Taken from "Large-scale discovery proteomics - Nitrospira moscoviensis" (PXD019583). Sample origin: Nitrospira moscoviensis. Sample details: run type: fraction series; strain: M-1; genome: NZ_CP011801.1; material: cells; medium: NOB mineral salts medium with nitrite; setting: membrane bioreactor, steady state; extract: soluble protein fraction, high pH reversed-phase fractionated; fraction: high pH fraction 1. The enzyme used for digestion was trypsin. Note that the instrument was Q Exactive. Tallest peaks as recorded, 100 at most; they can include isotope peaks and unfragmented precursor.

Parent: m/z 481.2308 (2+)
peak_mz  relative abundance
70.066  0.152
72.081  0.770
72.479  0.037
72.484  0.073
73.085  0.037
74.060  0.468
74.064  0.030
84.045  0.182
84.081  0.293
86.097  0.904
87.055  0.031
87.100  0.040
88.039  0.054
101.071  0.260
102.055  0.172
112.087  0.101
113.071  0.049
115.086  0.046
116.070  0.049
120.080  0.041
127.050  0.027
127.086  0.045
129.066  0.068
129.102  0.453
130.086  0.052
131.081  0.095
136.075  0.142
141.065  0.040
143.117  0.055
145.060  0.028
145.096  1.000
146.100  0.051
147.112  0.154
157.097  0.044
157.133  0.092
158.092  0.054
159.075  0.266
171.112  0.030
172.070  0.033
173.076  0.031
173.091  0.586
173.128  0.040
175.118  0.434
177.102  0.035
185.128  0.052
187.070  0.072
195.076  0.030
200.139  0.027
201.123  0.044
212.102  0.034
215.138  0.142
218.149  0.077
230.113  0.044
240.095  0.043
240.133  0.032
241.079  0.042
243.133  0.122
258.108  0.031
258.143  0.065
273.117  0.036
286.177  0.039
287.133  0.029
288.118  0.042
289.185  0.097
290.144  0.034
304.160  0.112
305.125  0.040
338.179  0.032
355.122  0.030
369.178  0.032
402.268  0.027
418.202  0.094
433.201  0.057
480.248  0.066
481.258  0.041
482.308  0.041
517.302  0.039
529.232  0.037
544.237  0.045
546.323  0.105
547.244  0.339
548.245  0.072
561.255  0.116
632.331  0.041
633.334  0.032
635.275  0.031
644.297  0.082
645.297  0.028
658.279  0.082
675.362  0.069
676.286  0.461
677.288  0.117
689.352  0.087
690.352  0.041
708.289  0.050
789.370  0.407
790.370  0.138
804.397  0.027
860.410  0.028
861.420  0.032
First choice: TALEEQDR
P(correct): 0.99
Modified residues: none; Formula: C38H64N12O17; Share of listed intensity explained: 57%; From protein: Uncharacterized protein (NITMOv2_0848, A0A0K2G8J3); Taxon: Nitrospira moscoviensis; Precursor neutral mass: 960.447 Da; Order not fixed by the main ion series: none
What each peak is: a1 (74.060), imm E-H2O (84.045), imm L/I (86.097), imm L/I isotope (87.100), imm D (88.039), imm Q (101.071), imm E (102.055), imm R-NH3 (112.087), a2 (145.096), a2 isotope (146.100), internal AL-CO (157.133), y1-NH3 (158.092), b2 (173.091), y1 (175.118), internal AL (185.128), internal LE-CO (215.138), internal EQ-CO (230.113), internal EQ-H2O (240.095), internal LE (243.133), internal EQ (258.108), y2-NH3 (273.117), b3 (286.177), y2 (290.144), y3 (418.202), y4-H2O (529.232), y4 (547.244), y4 isotope (548.245), y5-H2O (658.279), y5 (676.286), y5 isotope (677.288), y6 (789.370), y6 isotope (790.370), y7 (860.410)
Apparently also in the isolation window: TGEEGSIAAK/2 at m/z 481.74, with y1 (147.112), b2 (159.075), y2 (218.149), b3 (288.118), y3 (289.185), y4 (402.268), y6 (546.323), y7 (675.362)